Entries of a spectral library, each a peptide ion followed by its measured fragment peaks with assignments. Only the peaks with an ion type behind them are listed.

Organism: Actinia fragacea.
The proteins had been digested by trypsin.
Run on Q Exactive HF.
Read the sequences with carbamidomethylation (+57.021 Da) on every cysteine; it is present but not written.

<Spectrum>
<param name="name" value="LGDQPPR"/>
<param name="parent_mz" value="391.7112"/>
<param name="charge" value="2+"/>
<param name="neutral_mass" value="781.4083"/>
<peak_list>
<p mz="101.071" intensity="7.1" label="imm Q"/>
<p mz="143.118" intensity="8.9" label="a2"/>
<p mz="171.112" intensity="19.2" label="b2"/>
<p mz="175.119" intensity="31.2" label="y1"/>
<p mz="244.092" intensity="11.8" label="internal-DQ"/>
<p mz="255.145" intensity="4.4" label="y2-NH3"/>
<p mz="272.171" intensity="9.3" label="y2"/>
<p mz="286.139" intensity="12.4" label="b3"/>
<p mz="301.114" intensity="4.1" label="internal-GDQ"/>
<p mz="351.213" intensity="4.5" label="y3-H2O"/>
<p mz="352.197" intensity="11.9" label="y3-NH3"/>
<p mz="369.223" intensity="69.9" label="y3"/>
<p mz="479.271" intensity="8.0" label="y4-H2O"/>
<p mz="480.254" intensity="15.7" label="y4-NH3"/>
<p mz="497.281" intensity="65.8" label="y4"/>
<p mz="612.308" intensity="24.1" label="y5"/>
<p mz="651.321" intensity="4.4" label="y6-H2O"/>
<p mz="652.304" intensity="4.9" label="y6-NH3"/>
<p mz="669.329" intensity="100.0" label="y6"/>
</peak_list>
</Spectrum>
Confidence: 99%